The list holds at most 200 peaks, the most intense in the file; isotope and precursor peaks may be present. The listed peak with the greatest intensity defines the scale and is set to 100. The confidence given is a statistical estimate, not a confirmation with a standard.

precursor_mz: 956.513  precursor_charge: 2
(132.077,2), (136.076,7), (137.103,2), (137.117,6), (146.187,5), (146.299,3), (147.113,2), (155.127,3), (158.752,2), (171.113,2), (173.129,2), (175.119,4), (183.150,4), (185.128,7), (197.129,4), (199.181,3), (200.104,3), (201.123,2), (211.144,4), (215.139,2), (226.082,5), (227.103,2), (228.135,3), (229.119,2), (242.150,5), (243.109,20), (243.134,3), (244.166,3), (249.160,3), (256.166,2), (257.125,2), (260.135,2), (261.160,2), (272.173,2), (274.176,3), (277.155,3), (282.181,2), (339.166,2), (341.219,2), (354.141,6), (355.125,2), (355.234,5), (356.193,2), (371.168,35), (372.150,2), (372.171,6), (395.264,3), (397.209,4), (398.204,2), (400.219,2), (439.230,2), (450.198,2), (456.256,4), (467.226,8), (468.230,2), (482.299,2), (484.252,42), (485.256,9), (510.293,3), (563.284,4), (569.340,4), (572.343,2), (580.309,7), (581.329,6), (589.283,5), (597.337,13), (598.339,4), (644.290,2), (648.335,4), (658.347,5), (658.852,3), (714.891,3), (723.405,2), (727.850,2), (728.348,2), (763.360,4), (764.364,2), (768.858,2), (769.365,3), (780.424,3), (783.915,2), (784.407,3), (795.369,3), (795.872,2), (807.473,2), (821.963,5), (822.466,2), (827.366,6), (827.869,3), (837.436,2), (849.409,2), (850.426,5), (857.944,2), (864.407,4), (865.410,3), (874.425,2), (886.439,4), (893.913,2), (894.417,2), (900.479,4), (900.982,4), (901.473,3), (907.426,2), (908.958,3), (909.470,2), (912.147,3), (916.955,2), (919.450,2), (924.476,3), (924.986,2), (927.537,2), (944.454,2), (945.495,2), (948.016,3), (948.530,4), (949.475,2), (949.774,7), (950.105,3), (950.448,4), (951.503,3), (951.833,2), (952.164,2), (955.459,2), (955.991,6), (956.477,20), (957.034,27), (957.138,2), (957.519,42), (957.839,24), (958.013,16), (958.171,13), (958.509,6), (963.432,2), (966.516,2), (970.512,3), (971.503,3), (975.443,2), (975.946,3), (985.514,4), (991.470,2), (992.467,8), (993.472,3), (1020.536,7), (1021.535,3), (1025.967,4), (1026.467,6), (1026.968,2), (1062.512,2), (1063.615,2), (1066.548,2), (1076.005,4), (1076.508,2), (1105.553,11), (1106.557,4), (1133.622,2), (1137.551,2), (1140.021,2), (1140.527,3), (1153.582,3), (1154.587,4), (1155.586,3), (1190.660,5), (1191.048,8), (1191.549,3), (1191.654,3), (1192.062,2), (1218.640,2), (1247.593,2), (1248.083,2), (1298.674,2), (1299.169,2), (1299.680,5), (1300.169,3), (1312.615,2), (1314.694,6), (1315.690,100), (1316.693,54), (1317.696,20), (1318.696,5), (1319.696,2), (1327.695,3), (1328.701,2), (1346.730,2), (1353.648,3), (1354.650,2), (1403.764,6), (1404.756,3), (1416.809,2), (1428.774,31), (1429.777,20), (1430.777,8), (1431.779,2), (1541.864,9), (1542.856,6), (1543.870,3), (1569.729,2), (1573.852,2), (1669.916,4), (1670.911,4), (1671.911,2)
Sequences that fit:
* NQQILPILQTDTFNTR(+10.01) [99%]
PTMs: a heavy SILAC label on R16 | Elemental formula: C77[13C]6H136N20[15N]4O27 | Share of listed intensity explained: 49% | Backbone bonds with an ion: 12 of 15 | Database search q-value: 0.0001 | Protein match: Lipid scramblase CLPTM1L (Dmel\CG4332, Q9VYG3) | Taxon: Drosophila melanogaster | Precursor neutral mass: 1911.011 Da | Residues the ladder does not order: N1-Q2, T12-F13, N14-T15
Explained peaks: int. LP-CO 183.150, y1 185.128, int. LP 211.144, b2-NH3 226.082, int. QI 242.150, b2 243.109, int. QQ 257.125, b3-NH3 354.141, int. QIL 355.234, b3 371.168, b3 isotope 372.171, y3 400.219, a4 456.256, b4-NH3 467.226, b4-NH3 isotope 468.230, b4 484.252, b4 isotope 485.256, a5 569.340, b5-NH3 580.309, b5 597.337, b5 isotope 598.339, y5 648.335, y11++ 658.347, y11++ isotope 658.852, y12++ 714.891, y6 763.360, y6 isotope 764.364, b7 807.473, y7 864.407, y7 isotope 865.410, y8-NH3 975.443, y8 992.467, y8 isotope 993.472, y9 1105.553, y9 isotope 1106.557, y10 1218.640, y11-NH3 1298.674, y11 1315.690, y11 isotope 1316.693, y11 2nd isotope 1317.696, y11 3rd isotope 1318.696, y12 1428.774, y12 isotope 1429.777, y12 2nd isotope 1430.777, y12 3rd isotope 1431.779, y13 1541.864, y13 isotope 1542.856, y13 2nd isotope 1543.870, y14 1669.916, y14 isotope 1670.911, y14 2nd isotope 1671.911

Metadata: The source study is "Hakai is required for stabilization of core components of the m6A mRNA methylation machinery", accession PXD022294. Taxon: Drosophila melanogaster. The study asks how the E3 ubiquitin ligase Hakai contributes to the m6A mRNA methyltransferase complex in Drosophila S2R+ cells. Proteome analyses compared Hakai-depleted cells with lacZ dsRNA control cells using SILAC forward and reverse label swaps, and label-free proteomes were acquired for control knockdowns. Experimental condition: strain: S2R+; material: cells; silac mix: Hakai knockdown (heavy) vs lacZ control knockdown (light), forward. Enzyme used for proteolysis: trypsin. Run on Q Exactive Plus, fragmented with HCD.